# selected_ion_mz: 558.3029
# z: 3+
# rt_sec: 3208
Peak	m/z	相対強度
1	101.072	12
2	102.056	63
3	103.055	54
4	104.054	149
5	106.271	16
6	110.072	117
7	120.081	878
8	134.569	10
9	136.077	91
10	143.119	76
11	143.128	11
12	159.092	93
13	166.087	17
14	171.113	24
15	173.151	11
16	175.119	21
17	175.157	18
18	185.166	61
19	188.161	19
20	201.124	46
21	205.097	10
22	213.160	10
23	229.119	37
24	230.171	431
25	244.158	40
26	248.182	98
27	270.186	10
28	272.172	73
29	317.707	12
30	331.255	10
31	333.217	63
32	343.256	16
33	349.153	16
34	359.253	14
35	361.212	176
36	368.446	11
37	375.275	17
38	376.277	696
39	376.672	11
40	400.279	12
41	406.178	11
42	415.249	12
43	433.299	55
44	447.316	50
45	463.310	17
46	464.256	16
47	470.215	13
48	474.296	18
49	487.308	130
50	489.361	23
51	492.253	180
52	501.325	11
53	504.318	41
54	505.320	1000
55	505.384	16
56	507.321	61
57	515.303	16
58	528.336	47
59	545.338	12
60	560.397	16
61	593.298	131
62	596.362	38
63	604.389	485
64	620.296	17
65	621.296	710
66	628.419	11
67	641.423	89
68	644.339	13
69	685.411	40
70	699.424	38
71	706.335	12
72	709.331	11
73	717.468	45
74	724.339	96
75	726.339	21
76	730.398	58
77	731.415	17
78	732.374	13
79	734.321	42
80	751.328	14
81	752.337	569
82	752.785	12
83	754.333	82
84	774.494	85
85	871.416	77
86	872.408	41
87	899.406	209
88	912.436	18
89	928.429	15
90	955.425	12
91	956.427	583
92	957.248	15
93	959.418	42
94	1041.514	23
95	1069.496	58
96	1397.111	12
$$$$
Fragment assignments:
376.277 y1
505.320 y2
604.389 y3
717.468 y4
774.494 y5
361.212 b1
492.253 b2
621.296 b3
752.337 b4
899.406 b5
956.427 b6
359.253 y1-NH3
487.308 y2-H2O
244.158 y2-H2O²⁺
734.321 b4-H2O
333.217 a1
464.256 a2
593.298 a3
724.339 a4
871.416 a5
928.429 a6
143.119 int(GL-CO)
171.113 int(GL)
185.166 int(LV-CO)
201.124 int(VE-CO)
205.097 int(FG)
213.160 int(LV)
229.119 int(VE)
102.056 immonium E
104.054 immonium M
120.081 immonium F
230.171 cleaved tag
Likeliest peptide: (tmt)-MMEMFGLVEK(tmt)
Probability: 0.99
Alternatives: none close
Calculated monoisotopic mass: 1671.8804 Da | Precursor mass error: +3.9 ppm | Bonds covered: 9 of 9 | Species: Homo sapiens | Measured neutral mass: 1671.887 Da | Residues the ladder does not order: none

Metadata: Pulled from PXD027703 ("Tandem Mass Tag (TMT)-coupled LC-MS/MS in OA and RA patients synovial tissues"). Sample organism: Homo sapiens. Sample details: run type: fraction series; material: synovial tissue; mixed groups: rheumatoid arthritis pools and osteoarthritis pools; extract: high pH reversed-phase peptide fraction. Protease used: trypsin. Spectra from Q Exactive, fragmentation method HCD.